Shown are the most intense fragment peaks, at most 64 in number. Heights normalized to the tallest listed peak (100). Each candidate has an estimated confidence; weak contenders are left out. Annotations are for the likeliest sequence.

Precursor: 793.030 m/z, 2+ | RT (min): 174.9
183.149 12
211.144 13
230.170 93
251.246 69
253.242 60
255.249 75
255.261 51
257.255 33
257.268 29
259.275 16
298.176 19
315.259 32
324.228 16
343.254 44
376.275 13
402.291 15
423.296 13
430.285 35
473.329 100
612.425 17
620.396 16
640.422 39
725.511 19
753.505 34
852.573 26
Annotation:
m/z 473.329: y2
m/z 230.170: cleaved tag
m/z 343.254: b1
m/z 640.422: b4
m/z 430.285: b2
m/z 753.505: b5
m/z 315.259: a1
m/z 852.573: b6
m/z 298.176: int SPI
m/z 725.511: a5
m/z 612.425: a4
m/z 620.396: y3
m/z 324.228: int PII
m/z 402.291: a2
m/z 376.275: y1
m/z 423.296: int PIIV
Peptide: [+229.1629]-LSPIIVLFPK[+229.1629] 99%
Mods: a TMT 6/10/11-plex tag on the N-terminus and a TMT 6/10/11-plex tag on K10; Calculated mass: 1584.0420 Da; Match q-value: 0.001; Measured neutral mass: 1584.045 Da; Residues the ladder does not order: P3-I4

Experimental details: Material from Cyprinodon variegatus was analysed. Conditions of this sample: run type: fraction series; material: liver; sex: male; TMT mix: 5 ethinyl estradiol 100 ng/L pools and 5 solvent control (DMSO) pools; time: 7 days exposure. The digesting enzyme was trypsin. Instrument of acquisition: LTQ Orbitrap Elite.